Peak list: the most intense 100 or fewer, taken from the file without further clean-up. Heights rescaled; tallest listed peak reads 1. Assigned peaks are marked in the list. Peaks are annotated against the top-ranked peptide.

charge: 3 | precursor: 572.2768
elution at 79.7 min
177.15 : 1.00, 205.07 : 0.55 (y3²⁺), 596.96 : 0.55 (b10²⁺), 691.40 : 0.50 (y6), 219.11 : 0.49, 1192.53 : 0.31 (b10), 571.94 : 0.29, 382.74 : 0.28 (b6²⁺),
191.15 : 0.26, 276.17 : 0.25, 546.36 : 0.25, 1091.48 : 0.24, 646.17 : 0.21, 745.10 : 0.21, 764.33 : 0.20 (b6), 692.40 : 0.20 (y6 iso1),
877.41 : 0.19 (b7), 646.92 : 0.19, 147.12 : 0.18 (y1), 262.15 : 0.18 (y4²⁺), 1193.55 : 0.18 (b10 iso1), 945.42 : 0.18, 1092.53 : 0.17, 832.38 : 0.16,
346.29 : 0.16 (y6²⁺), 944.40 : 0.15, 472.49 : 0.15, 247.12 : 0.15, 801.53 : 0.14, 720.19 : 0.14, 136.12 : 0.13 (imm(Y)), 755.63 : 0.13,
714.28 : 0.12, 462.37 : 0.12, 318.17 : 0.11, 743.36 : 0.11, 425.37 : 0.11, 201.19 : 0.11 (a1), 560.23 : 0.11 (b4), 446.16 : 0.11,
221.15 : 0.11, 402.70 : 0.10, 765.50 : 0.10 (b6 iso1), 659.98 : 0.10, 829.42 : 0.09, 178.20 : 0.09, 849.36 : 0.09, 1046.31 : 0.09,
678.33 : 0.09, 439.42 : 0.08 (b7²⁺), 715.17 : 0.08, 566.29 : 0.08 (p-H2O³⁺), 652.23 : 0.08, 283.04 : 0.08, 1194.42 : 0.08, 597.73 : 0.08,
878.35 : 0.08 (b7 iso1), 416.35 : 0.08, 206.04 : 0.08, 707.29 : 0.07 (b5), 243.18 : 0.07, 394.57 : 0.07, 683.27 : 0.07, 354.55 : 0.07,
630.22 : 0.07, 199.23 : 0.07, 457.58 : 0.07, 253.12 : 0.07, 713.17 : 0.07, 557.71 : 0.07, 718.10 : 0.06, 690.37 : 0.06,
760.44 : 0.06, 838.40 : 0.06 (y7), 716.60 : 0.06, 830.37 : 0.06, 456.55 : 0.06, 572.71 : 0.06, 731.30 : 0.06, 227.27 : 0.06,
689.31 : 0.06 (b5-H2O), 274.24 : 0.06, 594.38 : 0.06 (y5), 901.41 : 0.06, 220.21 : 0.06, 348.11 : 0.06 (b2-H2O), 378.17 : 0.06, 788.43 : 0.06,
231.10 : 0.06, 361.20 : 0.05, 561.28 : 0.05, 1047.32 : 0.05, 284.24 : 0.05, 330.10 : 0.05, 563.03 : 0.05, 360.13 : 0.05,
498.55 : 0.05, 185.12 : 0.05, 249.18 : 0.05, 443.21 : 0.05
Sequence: C(nem)HGHFGLFPANYVK
Reliability: 99%
Mods: N-ethylmaleimide on C1
Molecular formula: C81H111N21O19S
Monoisotopic mass: 1713.8086 Da
Share of listed intensity explained: 34%
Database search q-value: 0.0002
Protein's organism: Homo sapiens
Measured neutral mass: 1713.809 Da

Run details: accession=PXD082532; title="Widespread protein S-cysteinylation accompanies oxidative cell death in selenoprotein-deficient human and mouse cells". The study's record names Homo sapiens and Mus musculus. Conditions of this sample: extract: in-gel tryptic digest. Digestion: trypsin. Spectra were acquired by HCD fragmentation; the instrument was Orbitrap Fusion Lumos. Fragment masses are of low resolution, good to about 0.5 m/z.